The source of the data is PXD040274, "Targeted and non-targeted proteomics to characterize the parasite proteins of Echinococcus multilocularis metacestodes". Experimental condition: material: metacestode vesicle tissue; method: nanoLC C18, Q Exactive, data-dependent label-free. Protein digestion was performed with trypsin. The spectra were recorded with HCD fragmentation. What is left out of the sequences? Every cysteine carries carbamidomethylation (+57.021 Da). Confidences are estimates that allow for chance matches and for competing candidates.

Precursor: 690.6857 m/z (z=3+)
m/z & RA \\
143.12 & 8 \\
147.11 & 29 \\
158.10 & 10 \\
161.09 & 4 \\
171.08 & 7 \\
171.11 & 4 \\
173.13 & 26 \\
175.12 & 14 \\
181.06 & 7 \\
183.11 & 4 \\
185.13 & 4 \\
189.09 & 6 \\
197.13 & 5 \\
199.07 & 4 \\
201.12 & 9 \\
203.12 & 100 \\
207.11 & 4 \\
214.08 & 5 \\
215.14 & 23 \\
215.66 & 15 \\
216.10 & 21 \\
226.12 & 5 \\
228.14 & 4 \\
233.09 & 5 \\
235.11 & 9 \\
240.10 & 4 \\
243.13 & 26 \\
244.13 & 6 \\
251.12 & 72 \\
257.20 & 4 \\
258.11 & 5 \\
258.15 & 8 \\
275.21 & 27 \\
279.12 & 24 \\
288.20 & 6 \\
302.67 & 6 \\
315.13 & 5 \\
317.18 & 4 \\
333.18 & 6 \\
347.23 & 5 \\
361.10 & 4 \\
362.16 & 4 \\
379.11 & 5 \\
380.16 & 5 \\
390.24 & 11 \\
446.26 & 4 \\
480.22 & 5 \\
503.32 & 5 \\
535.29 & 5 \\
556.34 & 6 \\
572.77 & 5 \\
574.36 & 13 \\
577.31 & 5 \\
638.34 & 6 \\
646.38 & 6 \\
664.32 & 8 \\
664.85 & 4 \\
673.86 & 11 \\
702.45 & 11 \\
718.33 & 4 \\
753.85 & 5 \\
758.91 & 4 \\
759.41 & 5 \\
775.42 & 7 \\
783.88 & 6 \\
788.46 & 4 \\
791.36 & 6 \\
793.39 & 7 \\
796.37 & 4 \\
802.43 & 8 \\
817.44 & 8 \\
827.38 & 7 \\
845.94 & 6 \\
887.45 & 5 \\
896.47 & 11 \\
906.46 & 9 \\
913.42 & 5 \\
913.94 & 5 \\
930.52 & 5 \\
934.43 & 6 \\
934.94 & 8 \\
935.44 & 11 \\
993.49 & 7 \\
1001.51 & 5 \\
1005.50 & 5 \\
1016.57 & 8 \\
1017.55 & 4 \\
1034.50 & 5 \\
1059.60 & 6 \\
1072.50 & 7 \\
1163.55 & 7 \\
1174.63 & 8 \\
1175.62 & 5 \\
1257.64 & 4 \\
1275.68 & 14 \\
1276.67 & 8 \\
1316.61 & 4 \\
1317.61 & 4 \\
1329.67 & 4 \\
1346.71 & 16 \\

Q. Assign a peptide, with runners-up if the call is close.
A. FMTSSGLATDDEIKAIDKK
Est. probability: 0.99
Next best: none

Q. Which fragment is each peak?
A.
147.11: y1
251.12: a2
257.20: y2-H2O
258.15: SGL internal
275.21: y2
279.12: b2
362.16: b3-H2O
380.16: b3
390.24: y3
503.32: y4
556.34: y5-H2O
574.36: y5
638.34: y11++
673.86: y12++
702.45: y6
758.91: y14++
759.41: y14++ M+1
802.43: y15++
845.94: y16++
887.45: y17-H2O++
896.47: y17++
1059.60: y9
1174.63: y10
1275.68: y11
1346.71: y12
Probably co-isolated: LEVCHLGHESLEEGMTVK (3+, m/z 690.00): b2 243.13, y3 347.23, y5 535.29, y8 906.46, y9 993.49, y12 1316.61